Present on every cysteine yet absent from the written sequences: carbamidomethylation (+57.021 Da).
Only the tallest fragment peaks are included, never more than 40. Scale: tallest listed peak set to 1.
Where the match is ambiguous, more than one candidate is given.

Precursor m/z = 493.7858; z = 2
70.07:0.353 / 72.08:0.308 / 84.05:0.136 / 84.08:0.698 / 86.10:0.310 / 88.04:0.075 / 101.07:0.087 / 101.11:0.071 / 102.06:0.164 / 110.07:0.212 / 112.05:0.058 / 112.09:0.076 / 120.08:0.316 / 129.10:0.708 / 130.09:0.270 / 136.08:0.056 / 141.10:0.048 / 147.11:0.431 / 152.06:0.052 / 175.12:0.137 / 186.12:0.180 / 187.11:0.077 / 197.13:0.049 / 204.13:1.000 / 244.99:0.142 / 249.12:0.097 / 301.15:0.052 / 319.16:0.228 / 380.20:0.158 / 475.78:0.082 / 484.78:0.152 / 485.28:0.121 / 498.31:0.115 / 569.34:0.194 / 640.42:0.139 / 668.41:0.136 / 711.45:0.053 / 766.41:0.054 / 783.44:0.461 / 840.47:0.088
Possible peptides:
1. RLVEAVDGK - near certain
Mods: none; Elemental formula: C42H75N13O14; Explained intensity: 77%; Bond coverage: 5 of 8; Protein match: Procollagen galactosyltransferase 1 (COLGALT1, Q8NBJ5); Residues: 370-378; Protein's organism: Homo sapiens; Neutral mass: 985.557 Da; Residues the ladder does not order: R1-E4
Peak assignments: y1 +K (147.11) | y2 +G (204.13) | y3 +D (319.16) | b4 (498.31) | b5 +A (569.34) | b6 +V (668.41) | b7 +D (783.44) | b8 +G (840.47) | y1-H2O (129.10) | y1-NH3 (130.09) | y2-H2O (186.12) | y2-NH3 (187.11) | y3-H2O (301.15) | b7-NH3 (766.41) | a6 (640.42) | precursor-H2O^2+ (484.78) | precursor-NH3^2+ (485.28) | imm(V) (72.08) | imm(E-H2O) (84.05) | imm(K-NH3) (84.08) | imm(L/I) (86.10) | imm(D) (88.04) | imm(K) (101.11) | imm(E) (102.06) | imm(R-NH3) (112.09)

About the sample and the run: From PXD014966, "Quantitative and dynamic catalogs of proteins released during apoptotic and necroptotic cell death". Organism: Homo sapiens. The sample: treatment: vehicle (DMSO); time: 7 h; method: label-free. Protease used: trypsin. Precursors were fragmented using HCD.